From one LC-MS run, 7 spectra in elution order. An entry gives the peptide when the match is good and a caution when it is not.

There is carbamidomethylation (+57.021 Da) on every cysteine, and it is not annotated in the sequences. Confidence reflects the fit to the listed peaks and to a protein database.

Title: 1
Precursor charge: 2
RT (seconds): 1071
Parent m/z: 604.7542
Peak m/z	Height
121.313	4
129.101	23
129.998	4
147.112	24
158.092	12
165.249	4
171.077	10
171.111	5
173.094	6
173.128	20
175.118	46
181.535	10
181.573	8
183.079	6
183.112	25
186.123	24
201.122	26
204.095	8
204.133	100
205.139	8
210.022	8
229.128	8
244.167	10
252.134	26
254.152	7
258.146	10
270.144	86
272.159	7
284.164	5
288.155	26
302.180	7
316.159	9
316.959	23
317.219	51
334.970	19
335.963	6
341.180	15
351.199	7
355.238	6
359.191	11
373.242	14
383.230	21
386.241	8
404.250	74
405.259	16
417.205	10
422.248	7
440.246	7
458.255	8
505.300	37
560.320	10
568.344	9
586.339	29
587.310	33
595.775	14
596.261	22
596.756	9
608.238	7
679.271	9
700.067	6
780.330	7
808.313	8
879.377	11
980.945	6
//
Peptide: no reliable match
Neutral mass: 1207.494 Da

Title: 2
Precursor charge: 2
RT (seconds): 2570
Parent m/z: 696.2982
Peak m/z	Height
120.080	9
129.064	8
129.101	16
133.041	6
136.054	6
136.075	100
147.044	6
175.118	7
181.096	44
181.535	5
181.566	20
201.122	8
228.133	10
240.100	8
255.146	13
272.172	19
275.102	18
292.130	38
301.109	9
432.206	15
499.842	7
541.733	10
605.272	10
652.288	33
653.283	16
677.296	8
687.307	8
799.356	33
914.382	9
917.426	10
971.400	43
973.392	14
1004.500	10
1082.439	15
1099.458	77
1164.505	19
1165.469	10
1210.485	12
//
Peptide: no peptide assigned
Neutral mass: 1390.582 Da
Several fragments fit a peptide of similar m/z: YQQGDFGYCPR, charge 2, m/z 695.80; its peaks: 175.118 (y1), 272.172 (y2), 292.130 (b2), 652.288 (y5), 799.356 (y6), 914.382 (y7), 971.400 (y8), 1099.458 (y9)

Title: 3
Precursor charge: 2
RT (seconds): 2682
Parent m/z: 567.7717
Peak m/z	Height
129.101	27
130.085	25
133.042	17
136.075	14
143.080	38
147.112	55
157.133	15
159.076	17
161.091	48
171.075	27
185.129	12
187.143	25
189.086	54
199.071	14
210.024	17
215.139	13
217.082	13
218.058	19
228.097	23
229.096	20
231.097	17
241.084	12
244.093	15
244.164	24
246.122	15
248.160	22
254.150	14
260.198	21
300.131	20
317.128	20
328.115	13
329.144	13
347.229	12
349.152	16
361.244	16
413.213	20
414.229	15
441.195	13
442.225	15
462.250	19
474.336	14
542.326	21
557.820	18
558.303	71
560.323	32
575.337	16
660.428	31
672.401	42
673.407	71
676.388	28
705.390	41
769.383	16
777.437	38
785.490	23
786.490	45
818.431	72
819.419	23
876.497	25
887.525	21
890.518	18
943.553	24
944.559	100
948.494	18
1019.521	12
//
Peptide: not identified
Neutral mass: 1133.529 Da

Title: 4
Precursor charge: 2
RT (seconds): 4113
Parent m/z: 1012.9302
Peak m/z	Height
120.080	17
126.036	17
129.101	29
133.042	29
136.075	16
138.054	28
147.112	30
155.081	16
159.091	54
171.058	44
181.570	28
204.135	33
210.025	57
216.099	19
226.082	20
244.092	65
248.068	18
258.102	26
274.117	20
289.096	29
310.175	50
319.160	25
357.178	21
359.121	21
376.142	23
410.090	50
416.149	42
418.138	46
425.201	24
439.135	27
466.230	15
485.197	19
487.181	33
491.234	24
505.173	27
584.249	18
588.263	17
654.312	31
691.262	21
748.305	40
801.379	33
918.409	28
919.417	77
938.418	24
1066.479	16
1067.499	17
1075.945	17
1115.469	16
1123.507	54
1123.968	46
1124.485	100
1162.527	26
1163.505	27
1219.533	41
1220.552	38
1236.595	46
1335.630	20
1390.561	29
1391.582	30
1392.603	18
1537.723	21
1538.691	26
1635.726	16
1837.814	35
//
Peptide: not identified
Neutral mass: 2023.846 Da
Several fragments fit a peptide of similar m/z: NEDQFGNGPFGLCYDYK, charge 2, m/z 1012.43; its peaks: 147.112 (y1), 244.092 (b2), 310.175 (y2), 359.121 (b3), 425.201 (y3), 487.181 (b4), 588.263 (y4), 1162.527 (y9)

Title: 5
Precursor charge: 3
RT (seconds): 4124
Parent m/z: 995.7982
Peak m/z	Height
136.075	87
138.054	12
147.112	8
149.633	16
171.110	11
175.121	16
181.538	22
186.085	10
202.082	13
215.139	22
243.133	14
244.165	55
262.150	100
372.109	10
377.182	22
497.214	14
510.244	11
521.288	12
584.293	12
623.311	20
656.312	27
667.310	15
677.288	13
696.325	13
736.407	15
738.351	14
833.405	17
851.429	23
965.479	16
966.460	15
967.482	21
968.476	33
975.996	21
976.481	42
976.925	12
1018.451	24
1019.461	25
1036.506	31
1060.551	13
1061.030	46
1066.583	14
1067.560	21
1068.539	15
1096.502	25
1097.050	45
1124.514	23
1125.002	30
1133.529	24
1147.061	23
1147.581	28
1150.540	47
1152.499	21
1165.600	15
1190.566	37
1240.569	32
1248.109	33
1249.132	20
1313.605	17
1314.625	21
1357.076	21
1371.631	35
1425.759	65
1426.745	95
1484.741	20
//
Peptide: not identified
Neutral mass: 2984.373 Da

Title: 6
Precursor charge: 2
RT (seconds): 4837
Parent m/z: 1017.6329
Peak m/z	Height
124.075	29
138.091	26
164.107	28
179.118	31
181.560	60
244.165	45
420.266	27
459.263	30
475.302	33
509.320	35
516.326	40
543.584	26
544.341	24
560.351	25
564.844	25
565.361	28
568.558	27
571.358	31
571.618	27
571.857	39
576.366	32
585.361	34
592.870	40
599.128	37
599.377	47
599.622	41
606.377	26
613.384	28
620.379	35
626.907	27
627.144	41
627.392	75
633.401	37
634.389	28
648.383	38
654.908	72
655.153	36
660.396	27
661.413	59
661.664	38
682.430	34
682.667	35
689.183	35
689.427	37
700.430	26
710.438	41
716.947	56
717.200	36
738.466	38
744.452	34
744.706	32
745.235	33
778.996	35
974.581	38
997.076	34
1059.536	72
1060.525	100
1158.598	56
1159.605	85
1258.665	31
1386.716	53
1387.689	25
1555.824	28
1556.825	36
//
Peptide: no confident match
Neutral mass: 2033.251 Da

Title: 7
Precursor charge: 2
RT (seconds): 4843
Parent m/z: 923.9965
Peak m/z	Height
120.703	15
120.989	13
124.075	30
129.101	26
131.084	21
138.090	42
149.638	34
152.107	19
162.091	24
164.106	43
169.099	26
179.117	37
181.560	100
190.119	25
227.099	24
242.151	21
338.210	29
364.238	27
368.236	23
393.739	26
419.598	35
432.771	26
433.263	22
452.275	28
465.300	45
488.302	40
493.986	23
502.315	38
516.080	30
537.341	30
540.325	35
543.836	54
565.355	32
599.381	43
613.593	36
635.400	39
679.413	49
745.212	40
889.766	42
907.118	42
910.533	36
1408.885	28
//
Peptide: APNYKTLFYNIFSLR [0.30] or other [0.70]
Neutral mass: 1845.978 Da
Fragment annotation: 169.099 (b2), 635.400 (y5)

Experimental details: Sample from Homo sapiens. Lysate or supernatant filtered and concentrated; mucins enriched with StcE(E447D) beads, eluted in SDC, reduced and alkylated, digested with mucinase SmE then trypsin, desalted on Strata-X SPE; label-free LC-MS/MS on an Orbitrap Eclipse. The digestion used trypsin. These are HCD spectra acquired on Orbitrap Eclipse.